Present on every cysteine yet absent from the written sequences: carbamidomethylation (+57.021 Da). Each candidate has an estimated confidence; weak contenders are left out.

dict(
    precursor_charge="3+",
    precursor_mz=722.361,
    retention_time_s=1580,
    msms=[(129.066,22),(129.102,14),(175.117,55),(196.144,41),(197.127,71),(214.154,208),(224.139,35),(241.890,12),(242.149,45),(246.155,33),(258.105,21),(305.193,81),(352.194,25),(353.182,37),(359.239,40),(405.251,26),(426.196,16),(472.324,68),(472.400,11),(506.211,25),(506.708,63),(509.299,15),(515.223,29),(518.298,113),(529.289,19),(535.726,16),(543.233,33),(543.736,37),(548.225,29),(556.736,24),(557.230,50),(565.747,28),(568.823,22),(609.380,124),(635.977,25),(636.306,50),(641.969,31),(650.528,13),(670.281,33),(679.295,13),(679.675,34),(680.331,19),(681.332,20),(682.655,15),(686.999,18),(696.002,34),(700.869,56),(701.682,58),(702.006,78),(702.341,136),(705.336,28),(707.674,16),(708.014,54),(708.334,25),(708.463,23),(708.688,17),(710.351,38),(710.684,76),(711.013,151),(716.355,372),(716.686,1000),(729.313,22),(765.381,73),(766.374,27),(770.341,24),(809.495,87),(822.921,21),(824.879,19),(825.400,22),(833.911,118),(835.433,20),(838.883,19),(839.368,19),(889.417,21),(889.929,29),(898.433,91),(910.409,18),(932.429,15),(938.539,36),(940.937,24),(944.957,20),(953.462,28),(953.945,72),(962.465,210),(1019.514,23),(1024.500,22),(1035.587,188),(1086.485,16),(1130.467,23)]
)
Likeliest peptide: QIQEHEQNTPETVHLIAR with a sodium ion in place of a proton (+21.982 Da) (unlocalised) (fairly high)
Precursor neutral mass: 2164.061 Da
Matched peaks: 175.117 [y1], 246.155 [y2], 359.239 [y3], 472.324 [y4], 609.380 [y5], 305.193 [y5++], 809.495 [y7], 405.251 [y7++], 938.539 [y8], 1035.587 [y9], 518.298 [y9++], 568.823 [y10++], 765.381 [y13++], 833.911 [y14++], 898.433 [y15++], 962.465 [y16++], 679.675 [y17+++], 242.149 [b2], 636.306 [b5], 515.223 [b8++], 1130.467 [b9], 565.747 [b9++], 729.313 [b12++], 509.299 [y9-H2O++], 825.400 [y14-NH3++], 889.417 [y15-H2O++], 889.929 [y15-NH3++], 953.462 [y16-H2O++], 953.945 [y16-NH3++], 224.139 [b2-H2O], 352.194 [b3-H2O], 353.182 [b3-NH3], 506.211 [b8-H2O++], 506.708 [b8-NH3++], 556.736 [b9-H2O++], 557.230 [b9-NH3++], 670.281 [b11-NH3++], 770.341 [b13-NH3++], 214.154 [a2], 716.355 [prec-H2O+++], 716.686 [prec-NH3+++], 258.105 [int. QE]

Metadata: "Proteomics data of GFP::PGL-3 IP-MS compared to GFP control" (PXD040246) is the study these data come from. In terms of species, the sample is from Caenorhabditis elegans. Embryo extracts incubated with GFP-Trap beads, washed, boiled in SDS buffer, SDS-PAGE and in-gel digestion; nanoLC (C18, 73-min gradient) on Orbitrap Exploris 480 with FAIMS Pro (CV -45/-65), DDA, label-free quantification. Conditions of this sample: material: embryos; treatment: heat stress (26 °C); extract: GFP-Trap immunoprecipitation. The digestion used trypsin. Measured on Orbitrap Exploris 480 (HCD).